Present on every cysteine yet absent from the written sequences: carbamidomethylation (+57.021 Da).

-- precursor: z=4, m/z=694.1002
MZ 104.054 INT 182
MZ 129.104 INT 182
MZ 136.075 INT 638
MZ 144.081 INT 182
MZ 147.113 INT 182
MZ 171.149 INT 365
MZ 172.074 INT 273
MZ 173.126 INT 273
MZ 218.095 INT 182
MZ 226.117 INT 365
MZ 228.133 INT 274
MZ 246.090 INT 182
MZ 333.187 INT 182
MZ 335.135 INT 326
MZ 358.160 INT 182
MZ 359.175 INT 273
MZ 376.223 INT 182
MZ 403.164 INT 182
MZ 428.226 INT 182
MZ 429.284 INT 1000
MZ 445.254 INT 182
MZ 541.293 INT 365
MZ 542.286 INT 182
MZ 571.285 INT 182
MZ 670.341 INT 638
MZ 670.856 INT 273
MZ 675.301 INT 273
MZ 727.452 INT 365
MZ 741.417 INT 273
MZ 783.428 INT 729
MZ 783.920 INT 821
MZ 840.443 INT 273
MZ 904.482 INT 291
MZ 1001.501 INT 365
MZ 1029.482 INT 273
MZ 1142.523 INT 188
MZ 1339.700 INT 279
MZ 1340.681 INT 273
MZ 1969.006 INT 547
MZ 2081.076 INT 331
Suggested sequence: NGYLNMLCIEPGHVSDFVNLAPGKK
Est. probability: 90%
Mods: only the fixed ones
Chemical formula: C123H193N33O36S2
Calculated monoisotopic mass: 2772.3727 Da
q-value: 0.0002
Assignments: {"M immonium": 104.054, "y1-H2O": 129.104, "Y immonium": 136.075, "y1": 147.113, "b2": 172.074, "b3": 335.135, "internal LNM": 359.175, "internal CIE": 403.164, "y4": 429.284, "b6-H2O": 675.301, "y7": 727.452, "y15(2+)": 783.428, "y17(2+)": 904.482, "y19": 2081.076}

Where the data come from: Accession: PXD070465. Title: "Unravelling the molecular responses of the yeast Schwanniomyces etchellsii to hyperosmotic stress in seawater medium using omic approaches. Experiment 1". Protein cleavage by trypsin. Acquisition was done on TripleTOF 6600+.